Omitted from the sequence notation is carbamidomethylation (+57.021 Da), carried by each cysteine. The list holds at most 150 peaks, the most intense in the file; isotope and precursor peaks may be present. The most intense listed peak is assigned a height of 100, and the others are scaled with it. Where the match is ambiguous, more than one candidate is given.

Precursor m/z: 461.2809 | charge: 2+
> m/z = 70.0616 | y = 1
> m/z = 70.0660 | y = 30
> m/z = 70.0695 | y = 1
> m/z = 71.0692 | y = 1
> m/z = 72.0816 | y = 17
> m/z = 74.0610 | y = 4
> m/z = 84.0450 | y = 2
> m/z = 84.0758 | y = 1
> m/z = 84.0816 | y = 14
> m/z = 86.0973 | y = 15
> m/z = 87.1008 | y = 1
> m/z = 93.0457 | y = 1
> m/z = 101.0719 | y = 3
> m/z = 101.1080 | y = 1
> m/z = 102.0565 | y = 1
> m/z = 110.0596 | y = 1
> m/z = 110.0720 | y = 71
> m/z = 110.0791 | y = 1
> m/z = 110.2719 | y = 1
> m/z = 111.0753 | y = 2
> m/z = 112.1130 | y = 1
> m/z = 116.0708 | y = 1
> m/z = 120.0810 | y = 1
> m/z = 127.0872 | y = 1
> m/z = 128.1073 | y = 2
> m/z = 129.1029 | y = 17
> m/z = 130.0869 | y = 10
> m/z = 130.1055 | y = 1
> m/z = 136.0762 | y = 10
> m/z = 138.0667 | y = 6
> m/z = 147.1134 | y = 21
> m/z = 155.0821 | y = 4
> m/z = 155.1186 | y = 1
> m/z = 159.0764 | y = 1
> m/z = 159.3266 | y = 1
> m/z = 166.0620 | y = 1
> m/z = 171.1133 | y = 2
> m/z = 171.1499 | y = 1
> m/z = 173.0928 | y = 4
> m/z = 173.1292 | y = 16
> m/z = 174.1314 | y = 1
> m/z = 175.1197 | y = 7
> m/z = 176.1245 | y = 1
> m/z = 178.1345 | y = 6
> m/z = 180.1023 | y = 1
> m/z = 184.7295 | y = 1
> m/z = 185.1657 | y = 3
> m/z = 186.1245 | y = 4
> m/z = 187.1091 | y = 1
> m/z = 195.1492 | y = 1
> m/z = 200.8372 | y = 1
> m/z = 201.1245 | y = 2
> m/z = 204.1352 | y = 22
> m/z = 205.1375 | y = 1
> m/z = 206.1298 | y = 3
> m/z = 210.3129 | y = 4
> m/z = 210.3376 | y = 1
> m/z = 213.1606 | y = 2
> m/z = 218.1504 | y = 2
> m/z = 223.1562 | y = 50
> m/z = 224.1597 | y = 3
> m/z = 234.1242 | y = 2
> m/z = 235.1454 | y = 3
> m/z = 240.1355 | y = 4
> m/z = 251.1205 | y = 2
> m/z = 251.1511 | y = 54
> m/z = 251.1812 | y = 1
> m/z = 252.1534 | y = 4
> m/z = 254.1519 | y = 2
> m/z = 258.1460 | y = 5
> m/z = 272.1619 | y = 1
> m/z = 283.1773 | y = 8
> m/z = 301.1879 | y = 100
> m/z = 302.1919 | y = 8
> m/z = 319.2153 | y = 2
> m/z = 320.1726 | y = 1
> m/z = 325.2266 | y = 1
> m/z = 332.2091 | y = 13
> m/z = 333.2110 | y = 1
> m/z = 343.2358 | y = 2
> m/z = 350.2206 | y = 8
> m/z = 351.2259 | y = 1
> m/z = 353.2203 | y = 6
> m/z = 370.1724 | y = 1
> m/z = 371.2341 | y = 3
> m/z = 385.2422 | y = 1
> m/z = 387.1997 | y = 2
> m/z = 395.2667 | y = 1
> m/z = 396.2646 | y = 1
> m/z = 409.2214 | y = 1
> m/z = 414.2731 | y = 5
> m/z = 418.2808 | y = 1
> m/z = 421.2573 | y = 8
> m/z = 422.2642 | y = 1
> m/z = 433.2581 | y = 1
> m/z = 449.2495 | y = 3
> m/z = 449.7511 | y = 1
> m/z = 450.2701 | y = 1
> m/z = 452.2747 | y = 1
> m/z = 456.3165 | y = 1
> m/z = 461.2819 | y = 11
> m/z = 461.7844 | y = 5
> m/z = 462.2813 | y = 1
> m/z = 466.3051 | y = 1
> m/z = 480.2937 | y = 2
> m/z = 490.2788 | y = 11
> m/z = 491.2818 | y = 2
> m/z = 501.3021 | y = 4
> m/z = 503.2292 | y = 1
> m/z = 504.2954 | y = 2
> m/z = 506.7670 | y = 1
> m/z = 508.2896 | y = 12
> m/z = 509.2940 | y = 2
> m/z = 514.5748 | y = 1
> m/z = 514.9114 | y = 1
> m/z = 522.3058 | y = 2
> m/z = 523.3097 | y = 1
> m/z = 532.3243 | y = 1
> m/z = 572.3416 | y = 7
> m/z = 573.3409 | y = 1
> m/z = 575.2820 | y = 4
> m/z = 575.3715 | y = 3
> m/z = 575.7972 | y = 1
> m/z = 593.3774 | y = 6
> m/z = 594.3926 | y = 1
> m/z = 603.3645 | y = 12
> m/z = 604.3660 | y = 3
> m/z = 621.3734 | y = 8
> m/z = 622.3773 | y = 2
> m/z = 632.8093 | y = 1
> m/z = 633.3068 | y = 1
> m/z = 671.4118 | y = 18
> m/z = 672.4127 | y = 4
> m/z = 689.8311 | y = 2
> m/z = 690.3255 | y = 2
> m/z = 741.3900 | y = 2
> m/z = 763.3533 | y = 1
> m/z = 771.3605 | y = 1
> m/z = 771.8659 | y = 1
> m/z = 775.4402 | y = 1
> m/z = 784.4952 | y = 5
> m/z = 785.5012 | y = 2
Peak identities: y1 at 147.1134; y2 at 204.1352; y3 at 301.1879; y4 at 414.2731; y5 at 501.3021; y6 at 572.3416; y7 at 671.4118; y8 at 784.4952; b2 at 251.1511; b3 at 350.2206; b4 at 421.2573; b5 at 508.2896; b6 at 621.3734; y1-H2O at 129.1029; y1-NH3 at 130.0869; y2-H2O at 186.1245; y2-NH3 at 187.1091; y3-H2O at 283.1773; y4-H2O at 396.2646; b3-H2O at 332.2091; b5-H2O at 490.2788; b6-H2O at 603.3645; a2 at 223.1562; a5 at 480.2937; a6 at 593.3774; precursor-H2O++ at 452.2747; precursor++ at 461.2819; internal PG-CO at 127.0872; internal PG at 155.0821; internal AS at 159.0764; internal VA at 171.1133; internal SL-CO at 173.1292; internal LV-CO at 185.1657; internal SL at 201.1245; internal LV at 213.1606; internal VAS-H2O at 240.1355; internal ASL-H2O at 254.1519; internal VAS at 258.1460; internal ASL at 272.1619; immonium P at 70.0660; immonium V at 72.0816; immonium K-NH3 at 84.0816; immonium L/I at 86.0973; immonium K at 101.1080; immonium H at 110.0720; immonium P isotope at 71.0692; immonium L/I isotope at 87.1008; immonium H isotope at 111.0753; y1-H2O isotope at 130.1055; internal SL-CO isotope at 174.1314; y2 isotope at 205.1375; a2 isotope at 224.1597; b2 isotope at 252.1534; y3 isotope at 302.1919; b3-H2O isotope at 333.2110; b3 isotope at 351.2259; b4 isotope at 422.2642; precursor++ isotope at 461.7844; b5-H2O isotope at 491.2818; b5 isotope at 509.2940; y6 isotope at 573.3409; b6-H2O isotope at 604.3660; b6 isotope at 622.3773; y7 isotope at 672.4127; y8 isotope at 785.5012
ID: HLVASLPGK - 0.99
Modifications: none | Matched intensity: 83% | Bond coverage: 8 of 8 | Observed mass: 920.547 Da | Stretches of unproven order: none

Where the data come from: Sample species: Ursus arctos arctos. Conditions of this sample: material: blood plasma (EDTA); extract: 50K MWCO filter permeate. Proteolysis was carried out with trypsin. Run on Q Exactive HF, fragmented with HCD.